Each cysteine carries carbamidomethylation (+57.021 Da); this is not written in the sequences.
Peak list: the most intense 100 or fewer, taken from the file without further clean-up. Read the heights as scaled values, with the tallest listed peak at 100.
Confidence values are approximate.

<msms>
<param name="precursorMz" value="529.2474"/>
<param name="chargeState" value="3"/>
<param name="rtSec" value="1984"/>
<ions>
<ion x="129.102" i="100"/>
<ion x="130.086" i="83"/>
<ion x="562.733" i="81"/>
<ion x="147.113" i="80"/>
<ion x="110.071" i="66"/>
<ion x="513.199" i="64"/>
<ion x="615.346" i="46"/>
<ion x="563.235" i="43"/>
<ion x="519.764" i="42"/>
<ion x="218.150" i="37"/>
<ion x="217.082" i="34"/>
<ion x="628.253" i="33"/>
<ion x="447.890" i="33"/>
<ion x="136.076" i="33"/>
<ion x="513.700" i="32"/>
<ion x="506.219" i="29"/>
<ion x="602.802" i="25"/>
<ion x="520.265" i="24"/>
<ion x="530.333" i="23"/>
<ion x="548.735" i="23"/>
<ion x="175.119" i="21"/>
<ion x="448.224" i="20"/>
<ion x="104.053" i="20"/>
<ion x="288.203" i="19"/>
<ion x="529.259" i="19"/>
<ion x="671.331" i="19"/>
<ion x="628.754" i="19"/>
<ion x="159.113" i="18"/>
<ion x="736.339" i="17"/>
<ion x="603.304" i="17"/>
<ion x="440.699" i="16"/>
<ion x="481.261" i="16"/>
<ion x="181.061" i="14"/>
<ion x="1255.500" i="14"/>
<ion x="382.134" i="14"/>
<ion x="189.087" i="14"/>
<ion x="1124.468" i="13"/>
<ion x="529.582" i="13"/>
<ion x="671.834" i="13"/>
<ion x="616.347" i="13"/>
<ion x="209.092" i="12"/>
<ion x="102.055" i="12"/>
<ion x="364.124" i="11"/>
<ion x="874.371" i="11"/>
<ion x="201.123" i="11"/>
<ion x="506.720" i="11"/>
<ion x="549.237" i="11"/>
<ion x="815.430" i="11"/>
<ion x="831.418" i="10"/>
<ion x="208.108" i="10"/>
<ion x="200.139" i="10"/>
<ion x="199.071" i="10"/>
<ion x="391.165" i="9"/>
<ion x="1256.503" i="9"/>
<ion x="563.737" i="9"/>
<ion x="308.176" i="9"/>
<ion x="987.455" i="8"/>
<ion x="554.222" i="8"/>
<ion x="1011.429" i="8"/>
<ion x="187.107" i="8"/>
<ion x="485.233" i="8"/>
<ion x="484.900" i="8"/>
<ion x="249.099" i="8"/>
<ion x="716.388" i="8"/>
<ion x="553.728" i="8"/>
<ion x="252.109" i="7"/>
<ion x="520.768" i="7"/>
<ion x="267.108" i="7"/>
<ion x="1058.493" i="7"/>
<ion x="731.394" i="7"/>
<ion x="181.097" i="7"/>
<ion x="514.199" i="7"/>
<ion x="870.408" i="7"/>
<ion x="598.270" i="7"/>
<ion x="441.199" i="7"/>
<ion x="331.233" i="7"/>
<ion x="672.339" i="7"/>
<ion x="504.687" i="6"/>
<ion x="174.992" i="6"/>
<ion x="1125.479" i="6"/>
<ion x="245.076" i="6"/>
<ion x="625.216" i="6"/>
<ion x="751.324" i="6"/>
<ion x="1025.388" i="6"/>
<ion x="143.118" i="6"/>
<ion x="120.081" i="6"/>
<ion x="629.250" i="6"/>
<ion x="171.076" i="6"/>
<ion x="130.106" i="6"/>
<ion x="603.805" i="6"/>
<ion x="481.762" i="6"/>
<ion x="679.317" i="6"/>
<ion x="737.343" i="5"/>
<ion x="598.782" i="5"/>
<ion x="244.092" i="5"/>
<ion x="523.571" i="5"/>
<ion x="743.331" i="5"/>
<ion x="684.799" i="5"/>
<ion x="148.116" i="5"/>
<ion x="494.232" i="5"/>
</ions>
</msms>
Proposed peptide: DEHNEERDVMLAK (99%)
Chemical formula: C64H104N20O25S
Monoisotopic mass: 1584.7202 Da
Species: Homo sapiens
Measured neutral mass: 1584.720 Da
Stretches of unproven order: D1-E2, N4-E5, E6-D8
Annotated peaks: [(102.055, "imm E"), (104.053, "imm M"), (110.071, "imm H"), (129.102, "y1-18"), (130.086, "y1-17"), (130.106, "y1-18 13C"), (147.113, "y1"), (148.116, "y1 13C"), (200.139, "y2-18"), (201.123, "y2-17"), (217.082, "a2"), (218.150, "y2"), (244.092, "int(NE)"), (245.076, "b2"), (249.099, "int(EH-18)"), (252.109, "int(HN)"), (267.108, "int(EH)"), (331.233, "y3"), (364.124, "b3-18"), (382.134, "b3"), (447.890, "y11^3+"), (448.224, "y11^3+ 13C"), (481.261, "y8^2+"), (481.762, "y8^2+ 13C"), (504.687, "b8-17^2+"), (513.199, "b8^2+"), (513.700, "b8^2+ 13C"), (514.199, "b8^2+ 13C2"), (523.571, "prec-17^3+"), (553.728, "b9-18^2+"), (554.222, "b9-17^2+"), (562.733, "b9^2+"), (563.235, "b9^2+ 13C"), (563.737, "b9^2+ 13C2"), (602.802, "y10^2+"), (603.304, "y10^2+ 13C"), (603.805, "y10^2+ 13C2"), (625.216, "b5"), (628.253, "b10^2+"), (628.754, "b10^2+ 13C"), (629.250, "b10^2+ 13C2"), (671.331, "y11^2+"), (671.834, "y11^2+ 13C"), (672.339, "y11^2+ 13C2"), (684.799, "b11^2+"), (1025.388, "b8"), (1124.468, "b9"), (1125.479, "b9 13C"), (1255.500, "b10"), (1256.503, "b10 13C")]

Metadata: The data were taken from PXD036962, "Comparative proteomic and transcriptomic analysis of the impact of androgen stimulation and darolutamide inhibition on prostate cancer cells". The sample derives from Homo sapiens. Sample conditions: strain: VCaP; material: prostate cancer cell line. The protein sample was treated with trypsin for digestion. The instrument was Q Exactive Plus, and the fragmentation method was HCD.